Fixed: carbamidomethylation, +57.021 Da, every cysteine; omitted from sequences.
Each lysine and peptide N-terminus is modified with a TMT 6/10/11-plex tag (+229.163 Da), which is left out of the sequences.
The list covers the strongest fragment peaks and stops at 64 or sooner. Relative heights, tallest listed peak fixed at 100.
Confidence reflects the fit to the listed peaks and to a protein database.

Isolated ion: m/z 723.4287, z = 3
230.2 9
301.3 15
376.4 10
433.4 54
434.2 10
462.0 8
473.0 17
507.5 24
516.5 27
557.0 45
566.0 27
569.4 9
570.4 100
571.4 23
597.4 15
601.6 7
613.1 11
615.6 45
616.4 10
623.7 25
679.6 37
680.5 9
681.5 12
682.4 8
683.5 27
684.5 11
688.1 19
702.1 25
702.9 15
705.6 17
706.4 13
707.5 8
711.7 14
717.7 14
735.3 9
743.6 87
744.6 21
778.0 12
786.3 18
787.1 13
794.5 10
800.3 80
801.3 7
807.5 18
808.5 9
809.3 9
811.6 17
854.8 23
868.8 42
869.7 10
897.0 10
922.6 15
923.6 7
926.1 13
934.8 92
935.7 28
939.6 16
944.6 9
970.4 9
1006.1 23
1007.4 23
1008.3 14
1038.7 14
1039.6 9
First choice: APQAPLHSVVQQLHGK
Certainty: 0.99
PTMs: only the fixed ones | Calculated mass: 2167.2632 Da | Precursor mass error: +0.5 ppm | Explained intensity: 70% | From protein: Ribosomal protein S6 kinase alpha-1 (RPS6KA1, Q15418) | Taxon: Homo sapiens | Observed mass: 2167.264 Da | Residues the ladder does not order: P2-A4, P5-L6
Ions assigned: y3 at 570.4, y15++ at 934.8, b12++ at 743.6, b13++ at 800.3, y2 at 433.4, b9-H2O++ at 557.0, b10++ at 615.6, b14++ at 868.8, b11++ at 679.6, b8++ at 516.5, b9++ at 566.0, y4 at 683.5, b8-H2O++ at 507.5, y3 isotope at 571.4, b6 at 807.5, y5 at 811.6, b7++ at 473.0, y6 at 939.6, b1 at 301.3, b4 at 597.4, y6-NH3 at 922.6, y7 at 1038.7, precursor-H2O+++ at 717.7, y10++ at 681.5, y4 isotope at 684.5, y9++ at 613.1, y1 at 376.4, y5-NH3 at 794.5, b15++ at 897.0, y2 isotope at 434.2, y8++ or a4 at 569.4, y7 isotope at 1039.6, b7 at 944.6, b6 isotope at 808.5, y6-NH3 isotope at 923.6

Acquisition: The sample comes from Homo sapiens. The peptides come from proteins digested with trypsin. Acquisition: CID on Orbitrap Fusion. Fragment tolerance: 0.5 m/z.